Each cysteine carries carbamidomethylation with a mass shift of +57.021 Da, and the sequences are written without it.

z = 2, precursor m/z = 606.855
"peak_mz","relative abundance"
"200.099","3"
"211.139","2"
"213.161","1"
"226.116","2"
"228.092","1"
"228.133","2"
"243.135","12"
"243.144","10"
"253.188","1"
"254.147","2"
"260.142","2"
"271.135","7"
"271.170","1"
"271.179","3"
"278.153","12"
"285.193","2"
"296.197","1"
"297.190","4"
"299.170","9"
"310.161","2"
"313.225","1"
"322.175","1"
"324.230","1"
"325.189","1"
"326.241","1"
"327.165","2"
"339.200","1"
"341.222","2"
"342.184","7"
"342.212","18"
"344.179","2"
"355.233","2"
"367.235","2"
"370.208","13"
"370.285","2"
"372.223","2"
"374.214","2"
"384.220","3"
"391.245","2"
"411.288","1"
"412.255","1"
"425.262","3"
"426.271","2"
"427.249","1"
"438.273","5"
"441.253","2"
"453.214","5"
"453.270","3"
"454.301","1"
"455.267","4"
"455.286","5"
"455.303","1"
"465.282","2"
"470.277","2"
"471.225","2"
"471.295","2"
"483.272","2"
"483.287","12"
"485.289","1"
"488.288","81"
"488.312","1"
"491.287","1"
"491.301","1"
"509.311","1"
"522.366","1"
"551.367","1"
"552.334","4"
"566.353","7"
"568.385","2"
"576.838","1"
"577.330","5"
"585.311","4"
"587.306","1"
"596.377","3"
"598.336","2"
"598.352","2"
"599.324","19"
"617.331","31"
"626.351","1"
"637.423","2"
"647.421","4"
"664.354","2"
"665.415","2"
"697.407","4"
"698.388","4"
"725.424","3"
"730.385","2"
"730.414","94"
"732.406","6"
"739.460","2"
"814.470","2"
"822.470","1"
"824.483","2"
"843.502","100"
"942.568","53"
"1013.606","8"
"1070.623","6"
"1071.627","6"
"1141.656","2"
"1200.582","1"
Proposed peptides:
#1 AAGAVILEPIMK (99%)
PTMs: none
Monoisotopic mass: 1211.6948 Da
Matched intensity: 78%
Cleavages seen: 10 of 11
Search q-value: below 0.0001
Protein: Elongation factor G (fusA, A0A1M5L9A9)
Residues: 619-630
Species: Flavobacterium johnsoniae
Measured neutral mass: 1211.695 Da
Residues whose order the peaks leave open: M11-K12
Annotation: {"213.16": "internal VI", "228.13": "internal GAV", "243.14": "internal LE", "243.14": "a4", "260.14": "y2-H2O", "271.14": "b4", "278.15": "y2", "299.17": "internal AGAV", "326.24": "internal VIL", "342.18": "internal PIM", "342.21": "a5", "370.21": "b5", "374.21": "y3-NH3", "453.27": "internal ILEP", "455.29": "internal VILE", "465.28": "b6-H2O", "470.28": "y4-H2O", "471.23": "internal EPIM", "483.29": "b6", "488.29": "y4", "596.38": "b7", "598.34": "parent-NH3²⁺", "599.32": "y5-H2O", "617.33": "y5", "725.42": "b8", "730.41": "y6", "822.47": "b9", "843.50": "y7", "942.57": "y8", "1013.61": "y9", "1070.62": "y10", "1071.63": "y10 iso1", "1141.66": "y11"}

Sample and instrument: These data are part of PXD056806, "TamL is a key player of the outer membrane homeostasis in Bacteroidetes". The sample material stems from Flavobacterium johnsoniae. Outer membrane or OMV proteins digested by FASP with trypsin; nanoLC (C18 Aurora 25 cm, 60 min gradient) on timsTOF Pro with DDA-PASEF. Experimental condition: medium: CYE medium. Enzyme: trypsin. Spectra from timsTOF Pro.